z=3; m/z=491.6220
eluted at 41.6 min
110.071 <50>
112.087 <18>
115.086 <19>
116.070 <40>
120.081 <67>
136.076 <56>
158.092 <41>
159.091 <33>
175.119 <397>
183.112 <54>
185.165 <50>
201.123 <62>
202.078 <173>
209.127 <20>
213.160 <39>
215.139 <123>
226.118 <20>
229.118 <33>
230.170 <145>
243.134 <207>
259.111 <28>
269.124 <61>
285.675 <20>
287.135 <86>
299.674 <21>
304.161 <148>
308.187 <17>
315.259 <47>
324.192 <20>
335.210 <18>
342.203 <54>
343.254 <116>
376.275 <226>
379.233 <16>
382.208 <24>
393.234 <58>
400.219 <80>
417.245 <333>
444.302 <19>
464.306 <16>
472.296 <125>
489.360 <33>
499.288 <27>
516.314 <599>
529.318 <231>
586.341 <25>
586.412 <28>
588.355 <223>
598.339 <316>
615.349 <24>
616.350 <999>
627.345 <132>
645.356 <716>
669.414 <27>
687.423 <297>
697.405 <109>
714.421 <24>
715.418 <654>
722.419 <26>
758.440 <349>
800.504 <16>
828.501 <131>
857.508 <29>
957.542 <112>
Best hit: [+229.1629]-LEGSVLEVLER - firm
Molecular formula: C62[13C]4H114N15[15N]O21
Error: -0.5 ppm
Intensity explained: 86%
Bonds covered: 10 of 10
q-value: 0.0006
Order not fixed by the main ion series: none
Annotated peaks:
* 616.350 = b4
* 645.356 = y5
* 715.418 = b5
* 516.314 = y4
* 175.119 = y1
* 758.440 = y6
* 417.245 = y3
* 598.339 = b4-H2O
* 687.423 = a5
* 529.318 = b3
* 588.355 = a4
* 243.134 = int LE
* 304.161 = y2
* 230.170 = intact tag
* 627.345 = y5-H2O
* 828.501 = b6
* 472.296 = b2
* 215.139 = int LE-CO
* 343.254 = b1
* 957.542 = b7
* 697.405 = b5-H2O
* 287.135 = y2-NH3
* 400.219 = y3-NH3
* 201.123 = int EV-CO
* 342.203 = int VLE
* 185.165 = int VL-CO
* 315.259 = a1
* 158.092 = y1-NH3
* 213.160 = int VL
* 229.118 = int EV
* 857.508 = y7
* 499.288 = y4-NH3
* 209.127 = y3^2
* 324.192 = int VLE-H2O
* 444.302 = a2
* 112.087 = imm(R-NH3)
* 800.504 = a6

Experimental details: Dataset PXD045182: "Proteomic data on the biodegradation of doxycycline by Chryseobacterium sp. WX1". The sample was taken from Chryseobacterium sp. P567. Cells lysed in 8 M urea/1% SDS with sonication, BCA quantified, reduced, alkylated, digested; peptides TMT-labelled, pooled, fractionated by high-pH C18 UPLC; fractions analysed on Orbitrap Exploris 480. Sample details: strain: WX1; material: cells; time: 24 h; medium: doxycycline degradation medium. Digestion enzyme: trypsin. The instrument was Orbitrap Exploris 480, and the fragmentation method was HCD.